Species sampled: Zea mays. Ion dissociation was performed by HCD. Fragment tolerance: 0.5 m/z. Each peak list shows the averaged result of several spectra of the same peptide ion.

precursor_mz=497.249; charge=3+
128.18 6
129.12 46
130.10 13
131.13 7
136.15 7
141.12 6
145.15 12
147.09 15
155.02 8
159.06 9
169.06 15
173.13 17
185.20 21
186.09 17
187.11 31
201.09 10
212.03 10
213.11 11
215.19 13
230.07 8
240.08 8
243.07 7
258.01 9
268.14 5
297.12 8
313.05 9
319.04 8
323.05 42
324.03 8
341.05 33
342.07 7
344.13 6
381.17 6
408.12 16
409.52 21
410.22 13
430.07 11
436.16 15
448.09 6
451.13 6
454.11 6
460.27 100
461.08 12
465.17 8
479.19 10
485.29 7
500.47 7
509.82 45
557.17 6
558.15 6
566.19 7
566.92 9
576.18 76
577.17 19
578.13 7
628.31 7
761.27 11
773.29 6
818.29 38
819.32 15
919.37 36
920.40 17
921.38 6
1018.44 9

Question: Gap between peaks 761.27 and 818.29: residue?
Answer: The step is 57.02; glycine (G) has residue mass 57.02 and matches it.

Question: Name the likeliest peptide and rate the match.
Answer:
#1 EGATLVTGGKPC(+57.02)GDK 99%

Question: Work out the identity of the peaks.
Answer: [(129.12, "y1-H2O"), (147.09, "y1"), (159.06, "a2"), (169.06, "b2-H2O"), (187.11, "b2"), (230.07, "a3"), (258.01, "b3"), (319.04, "y3"), (341.05, "b4-H2O"), (381.17, "y7++"), (409.52, "y8++"), (451.13, "y9-H2O++"), (460.27, "y9++"), (479.19, "y4"), (509.82, "y10++"), (558.15, "y5-H2O"), (566.19, "y11++"), (576.18, "y5"), (577.17, "y5 M+1"), (761.27, "y7"), (818.29, "y8"), (819.32, "y8 M+1"), (919.37, "y9"), (920.40, "y9 M+1"), (1018.44, "y10")]

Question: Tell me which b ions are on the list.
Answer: b2 and b3.

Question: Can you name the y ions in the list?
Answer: y1, y3, y4, y5, y7, y8, y9, y10 and y11.

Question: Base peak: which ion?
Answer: The peak at m/z 460.27 is y9++: the last 9 residues (TGGKPCGDK), charge 2+.